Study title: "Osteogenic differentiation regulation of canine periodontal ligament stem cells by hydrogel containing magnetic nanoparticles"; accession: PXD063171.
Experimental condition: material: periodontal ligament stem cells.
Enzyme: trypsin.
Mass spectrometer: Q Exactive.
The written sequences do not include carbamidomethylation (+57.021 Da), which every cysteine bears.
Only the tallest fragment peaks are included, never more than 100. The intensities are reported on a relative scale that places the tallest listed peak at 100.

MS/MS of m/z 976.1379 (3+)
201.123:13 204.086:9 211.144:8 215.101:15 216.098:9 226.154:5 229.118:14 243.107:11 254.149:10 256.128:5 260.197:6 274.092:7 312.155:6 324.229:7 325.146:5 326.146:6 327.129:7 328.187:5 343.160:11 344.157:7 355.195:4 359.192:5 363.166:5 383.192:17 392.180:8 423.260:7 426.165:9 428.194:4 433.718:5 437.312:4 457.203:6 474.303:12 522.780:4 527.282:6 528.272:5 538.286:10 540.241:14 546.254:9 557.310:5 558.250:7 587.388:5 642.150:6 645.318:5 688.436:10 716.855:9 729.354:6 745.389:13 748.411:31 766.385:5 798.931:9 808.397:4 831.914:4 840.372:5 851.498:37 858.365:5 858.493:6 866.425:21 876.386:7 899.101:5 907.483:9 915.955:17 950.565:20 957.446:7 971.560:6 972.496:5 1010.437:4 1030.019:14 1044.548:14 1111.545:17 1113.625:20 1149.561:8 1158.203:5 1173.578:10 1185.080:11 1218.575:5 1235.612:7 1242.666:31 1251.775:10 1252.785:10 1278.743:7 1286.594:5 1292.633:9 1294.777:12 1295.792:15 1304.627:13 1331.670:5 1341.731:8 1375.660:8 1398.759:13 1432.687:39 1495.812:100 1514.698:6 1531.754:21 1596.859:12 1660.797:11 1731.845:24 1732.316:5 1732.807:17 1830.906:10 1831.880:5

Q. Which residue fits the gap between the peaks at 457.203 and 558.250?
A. The interval measures 101.047 and matches threonine (T), residue mass 101.048.

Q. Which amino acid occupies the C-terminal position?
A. K, that is, lysine.

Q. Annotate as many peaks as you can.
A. y2 +IK 260.197, y3 +Y 423.260, y4 +D 538.286, y8 907.483, y9 +H 1044.548, y9++ 522.780, y10 +E 1173.578, y11 +M 1304.627, y12 +A 1375.660, y13 +G 1432.687, y13++ 716.855, y14 +V 1531.754, y14++ 766.385, y15 +E 1660.797, y16 +A 1731.845, y16++ 866.425, y17 +V 1830.906, y17++ 915.955, y18++ +I 972.496, y19++ +D 1030.019, y20++ +Y 1111.545, y21++ +F 1185.080, y22++ +T 1235.612, y23++ +N 1292.633, b2 +DV 215.101, b3 +Q 343.160, b4 +N 457.203, b5 +T 558.250, b3-H2O 325.146, b5-H2O 540.241, int(QNT-H2O) 326.146, int(DIV) 328.187, int(QNT) 344.157, int(NTF) 363.166, int(YDI) 392.180, int(FYD) 426.165

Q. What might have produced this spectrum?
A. DVQNTFYDIVAEVGAMEHAQAVDYIK
Est. probability: 0.99
Other candidates: -